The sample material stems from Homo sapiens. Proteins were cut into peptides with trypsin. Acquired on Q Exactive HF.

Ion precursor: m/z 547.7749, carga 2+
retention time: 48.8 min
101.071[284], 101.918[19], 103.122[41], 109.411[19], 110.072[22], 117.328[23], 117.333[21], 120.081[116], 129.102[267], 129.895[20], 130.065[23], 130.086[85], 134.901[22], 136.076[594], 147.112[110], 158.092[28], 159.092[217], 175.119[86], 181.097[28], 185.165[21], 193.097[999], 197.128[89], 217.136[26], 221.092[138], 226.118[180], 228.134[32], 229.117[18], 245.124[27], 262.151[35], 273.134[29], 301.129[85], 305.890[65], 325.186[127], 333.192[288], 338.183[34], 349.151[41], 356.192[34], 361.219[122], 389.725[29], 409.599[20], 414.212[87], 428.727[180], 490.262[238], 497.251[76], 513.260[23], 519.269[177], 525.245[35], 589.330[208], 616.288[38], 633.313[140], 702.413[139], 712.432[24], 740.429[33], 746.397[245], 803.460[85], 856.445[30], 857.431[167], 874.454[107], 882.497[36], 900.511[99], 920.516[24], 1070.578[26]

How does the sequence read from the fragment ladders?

The precursor ion at m/z 547.7749 carries charge 2+, so its neutral mass is 1093.535 Da.

In the y series, reading runs from the C-terminus and begins at water plus a proton (19.018):
y1 147.112: +128.094 = K
y2 333.192: +186.080 = W
y3 519.269: +186.077 = W
y4 633.313: +114.044 = N
y5 746.397: +113.084 = L/I
y6 874.454: +128.057 = Q
Interval from the last y ion to the full peptide (MH+): 220.09 = a gap that fits G + Y (order open)

For the b series, read from the N-terminus and start from a proton (1.007):
b2 221.092: +220.085 = a gap that fits G + Y (order open)
b3 349.151: +128.059 = Q

The steps fix [220.085 Da]QLNWWK, where a mass stands for residues that they leave open. Leu and Ile weigh the same, so both are written L.

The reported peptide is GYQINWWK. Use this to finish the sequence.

220.085 = GY (calculated 220.085)
Peptide mass: 1093.535 Da (calculated).

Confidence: 99%
Ion assignments: 101.071 -> Q immonium; 129.102 -> y1-H2O; 130.086 -> y1-NH3; 136.076 -> Y immonium; 147.112 -> y1; 159.092 -> W immonium; 193.097 -> a2; 221.092 -> b2; 228.134 -> internal IN; 273.134 -> internal NW-CO; 301.129 -> internal NW; 333.192 -> y2; 349.151 -> b3; 356.192 -> internal QIN; 414.212 -> internal INW; 519.269 -> y3; 616.288 -> y4-NH3; 633.313 -> y4; 746.397 -> y5; 857.431 -> y6-NH3; 874.454 -> y6